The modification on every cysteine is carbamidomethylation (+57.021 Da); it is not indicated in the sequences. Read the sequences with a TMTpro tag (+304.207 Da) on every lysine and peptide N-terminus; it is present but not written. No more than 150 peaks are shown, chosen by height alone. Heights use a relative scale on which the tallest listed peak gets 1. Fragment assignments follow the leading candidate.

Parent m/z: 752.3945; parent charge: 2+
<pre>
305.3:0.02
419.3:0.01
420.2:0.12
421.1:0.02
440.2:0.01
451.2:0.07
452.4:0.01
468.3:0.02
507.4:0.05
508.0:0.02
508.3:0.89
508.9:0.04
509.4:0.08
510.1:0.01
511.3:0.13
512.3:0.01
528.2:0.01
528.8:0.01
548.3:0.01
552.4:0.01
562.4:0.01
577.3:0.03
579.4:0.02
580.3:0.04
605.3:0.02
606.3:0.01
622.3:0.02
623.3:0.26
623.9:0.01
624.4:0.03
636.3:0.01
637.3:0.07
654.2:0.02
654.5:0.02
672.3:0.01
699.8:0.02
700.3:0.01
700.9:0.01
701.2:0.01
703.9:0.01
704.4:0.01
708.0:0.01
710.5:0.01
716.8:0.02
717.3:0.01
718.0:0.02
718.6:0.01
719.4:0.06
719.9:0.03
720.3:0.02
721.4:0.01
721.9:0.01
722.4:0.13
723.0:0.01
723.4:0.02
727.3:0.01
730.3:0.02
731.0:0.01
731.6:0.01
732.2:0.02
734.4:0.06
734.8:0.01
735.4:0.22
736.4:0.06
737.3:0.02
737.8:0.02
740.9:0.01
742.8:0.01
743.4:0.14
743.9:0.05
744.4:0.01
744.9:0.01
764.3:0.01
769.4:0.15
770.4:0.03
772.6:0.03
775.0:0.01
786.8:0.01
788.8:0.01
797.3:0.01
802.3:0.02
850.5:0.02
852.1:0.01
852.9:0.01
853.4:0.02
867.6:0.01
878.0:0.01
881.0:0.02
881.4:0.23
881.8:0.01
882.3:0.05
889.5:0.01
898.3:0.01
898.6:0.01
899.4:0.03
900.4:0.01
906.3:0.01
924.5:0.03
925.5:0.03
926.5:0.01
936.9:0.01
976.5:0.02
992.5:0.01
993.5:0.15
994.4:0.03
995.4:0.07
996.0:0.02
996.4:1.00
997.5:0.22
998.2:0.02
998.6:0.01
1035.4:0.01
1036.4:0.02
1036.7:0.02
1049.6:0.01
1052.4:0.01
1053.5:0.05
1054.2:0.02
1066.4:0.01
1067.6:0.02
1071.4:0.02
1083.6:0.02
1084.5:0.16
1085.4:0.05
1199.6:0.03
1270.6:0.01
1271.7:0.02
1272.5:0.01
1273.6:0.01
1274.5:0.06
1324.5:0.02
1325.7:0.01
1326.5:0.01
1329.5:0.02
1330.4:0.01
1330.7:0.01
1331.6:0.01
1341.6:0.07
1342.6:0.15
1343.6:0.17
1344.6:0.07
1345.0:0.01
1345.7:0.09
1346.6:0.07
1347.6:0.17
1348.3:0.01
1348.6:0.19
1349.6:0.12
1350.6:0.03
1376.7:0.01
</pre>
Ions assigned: 996.4 = b6 | 508.3 = y2 | 623.3 = y3 | 881.4 = b5 | 997.5 = b6 iso1 | 1084.5 = y7 | 743.4 = parent-H2O²⁺ | 722.4 = a4 | 420.2 = b1 | 637.3 = b3 | 451.2 = y1 | 1053.5 = b7 | 1085.4 = y7 iso1 | 580.3 = b2 | 924.5 = y6 | 850.5 = y5-NH3 | 421.1 = b1 iso1 | 452.4 = y1 iso1
Assignment: DCGIMDGK - 98%
Mods: only the fixed ones; Formula: C50[13C]14H108N12[15N]4O20S2; Theoretical neutral mass: 1502.7718 Da; Precursor error: +1.7 ppm; Matched intensity: 47%; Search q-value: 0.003; Protein's organism: Macaca mulatta; Neutral mass: 1502.774 Da

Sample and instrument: The sample under study is from Macaca mulatta. Sample details: run type: fraction series; material: seminal fluid; mixed conditions: pre-THC, moderate THC, heavy THC and post-discontinuation samples plus pooled reference. Digestion was done with trypsin. Measurements were performed with Orbitrap Fusion as the instrument. Fragment tolerance: 0.5 m/z.